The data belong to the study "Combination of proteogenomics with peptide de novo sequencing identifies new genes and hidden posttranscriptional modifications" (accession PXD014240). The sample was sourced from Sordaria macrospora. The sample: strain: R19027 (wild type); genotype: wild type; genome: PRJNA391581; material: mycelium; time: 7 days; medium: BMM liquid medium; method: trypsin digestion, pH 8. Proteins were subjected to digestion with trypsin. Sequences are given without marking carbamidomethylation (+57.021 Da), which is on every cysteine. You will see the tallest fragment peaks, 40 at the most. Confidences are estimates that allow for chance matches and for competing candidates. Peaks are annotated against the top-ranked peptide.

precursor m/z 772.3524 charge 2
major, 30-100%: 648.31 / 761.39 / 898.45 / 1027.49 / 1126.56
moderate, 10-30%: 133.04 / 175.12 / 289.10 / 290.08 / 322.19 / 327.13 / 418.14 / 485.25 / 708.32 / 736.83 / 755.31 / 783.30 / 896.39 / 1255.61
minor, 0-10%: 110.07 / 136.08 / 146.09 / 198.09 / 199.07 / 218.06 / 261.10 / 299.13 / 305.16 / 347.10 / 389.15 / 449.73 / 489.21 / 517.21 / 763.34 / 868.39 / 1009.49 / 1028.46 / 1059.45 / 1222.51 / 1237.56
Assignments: y1 +R at 175.12; y2 +F at 322.19; y3 +Y at 485.25; y4 +Y at 648.31; y5 +I at 761.39; y6 +H at 898.45; y6^2 at 449.73; y7 +E at 1027.49; y8 +V at 1126.56; y9 +E at 1255.61; y10^2 +C at 708.32; y11^2 +G at 736.83; b3 +AGC at 289.10; b4 +E at 418.14; b5 +V at 517.21; b7 +EH at 783.30; b8 +I at 896.39; b9 +Y at 1059.45; b10 +Y at 1222.51; y2-NH3 at 305.16; y7-H2O at 1009.49; a3 at 261.10; a5 at 489.21; a7 at 755.31; a8 at 868.39; prec-H2O^2 at 763.34; int. GC at 218.06; int. CE at 290.08; int. GCE at 347.10; int. CEV at 389.15; immonium H at 110.07; immonium C(cam) at 133.04; immonium Y at 136.08
Candidate: AGCEVEHIYYFR
Posterior probability: 0.99
Lower-ranked matches: n/a
Elemental formula: C70H98N18O20S
Calculated mass: 1542.6925 Da
Mass error: -1.5 ppm
Backbone bonds with an ion: 11 of 11
Protein's organism: Sordaria macrospora
Neutral mass: 1542.690 Da